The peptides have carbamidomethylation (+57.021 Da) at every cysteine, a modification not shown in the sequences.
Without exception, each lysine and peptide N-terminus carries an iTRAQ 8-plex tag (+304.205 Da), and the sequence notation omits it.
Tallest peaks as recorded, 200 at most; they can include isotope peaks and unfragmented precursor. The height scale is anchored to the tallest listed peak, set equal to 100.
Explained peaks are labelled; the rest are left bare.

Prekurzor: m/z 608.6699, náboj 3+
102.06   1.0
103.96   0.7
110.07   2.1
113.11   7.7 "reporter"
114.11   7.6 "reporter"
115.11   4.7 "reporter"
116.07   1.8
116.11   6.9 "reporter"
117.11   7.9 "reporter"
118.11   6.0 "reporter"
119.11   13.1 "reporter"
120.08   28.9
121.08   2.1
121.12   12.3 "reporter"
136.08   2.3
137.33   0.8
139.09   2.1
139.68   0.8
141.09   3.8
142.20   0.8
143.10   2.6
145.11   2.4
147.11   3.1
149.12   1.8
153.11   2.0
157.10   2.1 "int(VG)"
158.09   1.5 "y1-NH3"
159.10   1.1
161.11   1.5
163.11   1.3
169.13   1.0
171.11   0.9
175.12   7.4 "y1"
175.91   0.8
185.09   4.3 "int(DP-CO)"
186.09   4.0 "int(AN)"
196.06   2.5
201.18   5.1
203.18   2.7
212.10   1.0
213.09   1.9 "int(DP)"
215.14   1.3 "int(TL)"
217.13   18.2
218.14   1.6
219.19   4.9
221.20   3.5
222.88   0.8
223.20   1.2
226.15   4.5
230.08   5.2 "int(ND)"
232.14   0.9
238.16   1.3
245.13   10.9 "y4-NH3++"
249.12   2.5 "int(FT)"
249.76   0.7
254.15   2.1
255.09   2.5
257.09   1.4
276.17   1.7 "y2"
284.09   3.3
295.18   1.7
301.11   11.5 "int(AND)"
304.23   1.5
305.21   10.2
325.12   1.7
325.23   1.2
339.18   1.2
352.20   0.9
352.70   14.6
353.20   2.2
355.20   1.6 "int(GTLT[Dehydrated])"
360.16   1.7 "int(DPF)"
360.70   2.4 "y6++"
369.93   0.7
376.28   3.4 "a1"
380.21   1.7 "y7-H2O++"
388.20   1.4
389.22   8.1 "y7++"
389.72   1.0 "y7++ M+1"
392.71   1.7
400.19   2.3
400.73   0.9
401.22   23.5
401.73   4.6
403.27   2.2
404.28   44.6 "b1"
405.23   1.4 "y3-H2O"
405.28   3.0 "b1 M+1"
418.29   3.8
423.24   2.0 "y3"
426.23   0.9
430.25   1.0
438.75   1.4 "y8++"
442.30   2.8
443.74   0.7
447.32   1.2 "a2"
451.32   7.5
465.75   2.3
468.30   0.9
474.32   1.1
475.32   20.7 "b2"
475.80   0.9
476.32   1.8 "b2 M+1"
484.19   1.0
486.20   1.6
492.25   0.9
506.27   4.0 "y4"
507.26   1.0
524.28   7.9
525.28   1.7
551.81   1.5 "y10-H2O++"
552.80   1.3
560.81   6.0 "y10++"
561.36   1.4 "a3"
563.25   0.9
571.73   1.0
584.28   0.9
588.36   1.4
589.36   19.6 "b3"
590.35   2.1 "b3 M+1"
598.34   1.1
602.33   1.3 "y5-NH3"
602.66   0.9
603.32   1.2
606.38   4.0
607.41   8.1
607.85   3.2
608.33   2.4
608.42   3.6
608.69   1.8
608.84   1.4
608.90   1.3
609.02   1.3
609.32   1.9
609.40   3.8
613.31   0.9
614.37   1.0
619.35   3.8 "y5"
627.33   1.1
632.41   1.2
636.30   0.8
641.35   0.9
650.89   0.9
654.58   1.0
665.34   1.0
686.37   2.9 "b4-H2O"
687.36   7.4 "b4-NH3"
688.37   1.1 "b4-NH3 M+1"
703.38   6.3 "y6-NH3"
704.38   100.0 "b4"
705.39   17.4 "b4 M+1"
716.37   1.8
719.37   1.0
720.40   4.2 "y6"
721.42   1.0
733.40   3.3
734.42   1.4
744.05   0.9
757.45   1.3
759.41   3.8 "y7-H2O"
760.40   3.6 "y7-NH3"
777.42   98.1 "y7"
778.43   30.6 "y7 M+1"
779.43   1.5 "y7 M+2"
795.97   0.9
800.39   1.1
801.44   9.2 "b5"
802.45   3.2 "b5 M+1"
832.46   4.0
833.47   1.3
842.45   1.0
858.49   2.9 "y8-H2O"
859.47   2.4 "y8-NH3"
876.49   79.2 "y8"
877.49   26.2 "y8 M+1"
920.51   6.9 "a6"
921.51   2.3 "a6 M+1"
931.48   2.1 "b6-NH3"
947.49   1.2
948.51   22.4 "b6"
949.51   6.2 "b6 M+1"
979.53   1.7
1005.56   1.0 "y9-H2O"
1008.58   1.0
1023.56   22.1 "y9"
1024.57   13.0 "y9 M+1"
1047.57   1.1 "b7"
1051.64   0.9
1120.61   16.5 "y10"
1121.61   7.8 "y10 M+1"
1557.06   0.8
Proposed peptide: VANDPFVGTLT[Dehydrated]FTR - weak, 45% or VANDPFVGTLTFT[Dehydrated]R - very weak, 20% or VANDPFVGT[Dehydrated]LTFTR - very weak, 15%
Protein: Elongation factor G, mitochondrial (PHATRDRAFT_11189, B7FVU7)

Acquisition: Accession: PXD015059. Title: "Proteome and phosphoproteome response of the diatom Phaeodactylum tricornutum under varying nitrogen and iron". Species of origin: Phaeodactylum tricornutum. Sample conditions: material: cells. Proteolytic enzyme: trypsin. Mass spectrometer: LTQ Orbitrap Velos.